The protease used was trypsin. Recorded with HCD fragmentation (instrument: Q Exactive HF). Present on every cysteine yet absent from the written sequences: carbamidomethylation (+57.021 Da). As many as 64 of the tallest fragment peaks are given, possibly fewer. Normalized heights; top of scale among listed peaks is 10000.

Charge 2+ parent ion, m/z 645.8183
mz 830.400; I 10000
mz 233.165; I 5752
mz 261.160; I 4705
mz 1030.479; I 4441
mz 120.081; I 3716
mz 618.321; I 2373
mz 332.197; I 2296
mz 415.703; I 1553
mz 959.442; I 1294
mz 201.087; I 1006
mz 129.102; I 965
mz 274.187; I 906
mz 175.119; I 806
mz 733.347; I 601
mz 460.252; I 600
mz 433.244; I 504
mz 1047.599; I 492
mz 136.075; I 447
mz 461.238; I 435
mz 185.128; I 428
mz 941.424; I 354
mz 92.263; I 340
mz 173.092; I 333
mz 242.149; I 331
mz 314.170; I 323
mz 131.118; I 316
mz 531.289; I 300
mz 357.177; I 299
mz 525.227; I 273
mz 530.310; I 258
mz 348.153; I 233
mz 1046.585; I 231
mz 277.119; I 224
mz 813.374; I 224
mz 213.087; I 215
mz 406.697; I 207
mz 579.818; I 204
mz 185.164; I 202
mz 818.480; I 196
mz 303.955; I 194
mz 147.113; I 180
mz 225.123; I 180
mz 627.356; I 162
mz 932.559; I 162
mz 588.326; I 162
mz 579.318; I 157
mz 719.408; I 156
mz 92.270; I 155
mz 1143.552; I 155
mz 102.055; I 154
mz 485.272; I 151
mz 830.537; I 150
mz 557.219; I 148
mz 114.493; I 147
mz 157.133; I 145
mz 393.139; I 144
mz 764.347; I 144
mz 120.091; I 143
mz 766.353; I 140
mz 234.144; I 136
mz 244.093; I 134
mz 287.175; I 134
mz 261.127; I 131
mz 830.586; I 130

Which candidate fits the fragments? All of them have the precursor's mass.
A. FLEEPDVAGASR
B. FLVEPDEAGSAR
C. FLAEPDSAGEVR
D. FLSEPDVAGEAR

C, namely FLAEPDSAGEVR. Ion matches (b and y): 6 for A, 6 for B, 13 for C and 4 for D.

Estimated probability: 99%
Ion assignments:
| m/z | ion |
|---|---|
| 175.119 | y1 +R |
| 274.187 | y2 +V |
| 460.252 | y4 +GE |
| 531.289 | y5 +A |
| 618.321 | y6 +S |
| 733.347 | y7 +D |
| 830.400 | y8 +P |
| 415.703 | y8²⁺ |
| 959.442 | y9 +E |
| 1030.479 | y10 +A |
| 261.160 | b2 +FL |
| 332.197 | b3 +A |
| 461.238 | b4 +E |
| 406.697 | y8-H2O²⁺ |
| 941.424 | y9-H2O |
| 813.374 | b8-H2O |
| 233.165 | a2 |
| 433.244 | a4 |
| 157.133 | LA-CO internal |
| 173.092 | AE-CO internal |
| 185.128 | LA internal |
| 201.087 | AE internal |
| 213.087 | PD internal |
| 314.170 | LAE internal |
| 357.177 | AGEV internal |
| 557.219 | PDSAGE internal |
| 102.055 | E immonium |
| 120.081 | F immonium |